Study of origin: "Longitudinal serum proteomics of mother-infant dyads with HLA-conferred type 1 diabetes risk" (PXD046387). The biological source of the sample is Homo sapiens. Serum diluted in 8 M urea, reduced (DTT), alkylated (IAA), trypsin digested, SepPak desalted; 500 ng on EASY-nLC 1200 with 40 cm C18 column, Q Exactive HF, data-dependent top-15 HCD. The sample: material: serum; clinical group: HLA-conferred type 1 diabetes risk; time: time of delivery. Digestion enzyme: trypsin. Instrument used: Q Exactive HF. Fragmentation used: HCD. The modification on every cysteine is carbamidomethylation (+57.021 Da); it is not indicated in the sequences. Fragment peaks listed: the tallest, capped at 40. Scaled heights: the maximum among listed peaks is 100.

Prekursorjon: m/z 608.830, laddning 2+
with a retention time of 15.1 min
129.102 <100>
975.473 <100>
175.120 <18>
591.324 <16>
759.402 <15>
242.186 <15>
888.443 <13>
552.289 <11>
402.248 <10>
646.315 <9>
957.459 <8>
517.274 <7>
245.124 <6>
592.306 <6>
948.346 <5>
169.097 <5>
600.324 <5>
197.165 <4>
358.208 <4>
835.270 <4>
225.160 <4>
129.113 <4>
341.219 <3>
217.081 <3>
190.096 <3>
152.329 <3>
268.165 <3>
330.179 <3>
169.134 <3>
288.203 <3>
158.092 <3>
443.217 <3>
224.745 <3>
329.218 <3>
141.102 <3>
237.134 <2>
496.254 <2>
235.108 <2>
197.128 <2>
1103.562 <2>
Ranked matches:
1. LKSELEDNIR	99%
Modifications: none
Formula: C51H89N15O19
Calculated mass: 1215.6459 Da
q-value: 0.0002
Source protein: Apolipoprotein L1 (APOL1, O14791)
Location: 147-156
Precursor neutral mass: 1215.645 Da
Residues whose order the peaks leave open: none
Assigned peaks: 975.473 y8 | 175.120 y1 | 759.402 y6 | 242.186 b2 | 888.443 y7 | 552.289 y9^2+ | 402.248 y3 | 646.315 y5 | 957.459 y8-H2O | 517.274 y4 | 600.324 precursor-NH3^2+ | 225.160 b2-NH3 | 129.113 Imm-R | 217.081 internal SE | 288.203 y2 | 158.092 y1-NH3 | 329.218 b3 | 1103.562 y9